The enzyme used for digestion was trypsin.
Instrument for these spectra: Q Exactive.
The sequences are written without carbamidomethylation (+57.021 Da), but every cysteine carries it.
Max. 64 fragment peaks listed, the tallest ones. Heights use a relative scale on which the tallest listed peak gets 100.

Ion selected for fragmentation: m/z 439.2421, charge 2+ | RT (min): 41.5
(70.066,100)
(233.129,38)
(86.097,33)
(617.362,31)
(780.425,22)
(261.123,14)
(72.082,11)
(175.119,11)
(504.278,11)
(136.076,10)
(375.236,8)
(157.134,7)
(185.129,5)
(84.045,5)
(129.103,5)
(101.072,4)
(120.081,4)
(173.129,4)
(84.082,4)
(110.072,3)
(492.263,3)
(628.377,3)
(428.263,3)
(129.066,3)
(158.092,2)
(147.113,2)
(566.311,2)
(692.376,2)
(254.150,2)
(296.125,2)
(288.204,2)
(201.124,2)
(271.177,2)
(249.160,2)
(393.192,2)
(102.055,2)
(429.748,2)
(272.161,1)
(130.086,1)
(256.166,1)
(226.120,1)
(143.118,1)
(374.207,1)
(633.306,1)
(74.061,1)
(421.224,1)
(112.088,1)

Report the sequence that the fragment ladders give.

The precursor is at m/z 439.2421, its charge is 2+, and its neutral mass is 876.470 Da.

Stepping through the y ions from the C-terminus, beginning from water plus a proton (19.018):
y1 175.119: +156.101 = R
y2 288.204: +113.085 = L/I
y3 375.236: +87.032 = S
y4 504.278: +129.042 = E
y5 617.362: +113.084 = L/I
y6 780.425: +163.063 = Y
End of the y ladder to MH+: 97.05 = P

Series: b; read from: N-terminus; start: a proton (1.007):
b2 261.123: +260.116 = a gap (could be L/I + M(+15.99), or P + Y, in either order)
b3 374.207: +113.084 = L/I

Peptide matched to the spectrum: PYLESLR, computed mass 876.471 Da. The masses do not tell L from I, so that choice is not read from the ladders.

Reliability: very high
Explained peaks:
  175.12 y1
  288.20 y2
  375.24 y3
  504.28 y4
  617.36 y5
  780.43 y6
  261.12 b2
  374.21 b3
  158.09 y1-17
  271.18 y2-17
  233.13 a2
  173.13 internal-SL-28
  201.12 internal-SL
  70.07 imm P
  84.05 imm E-18
  86.10 imm L/I
  102.06 imm E
  112.09 imm R-17
  136.08 imm Y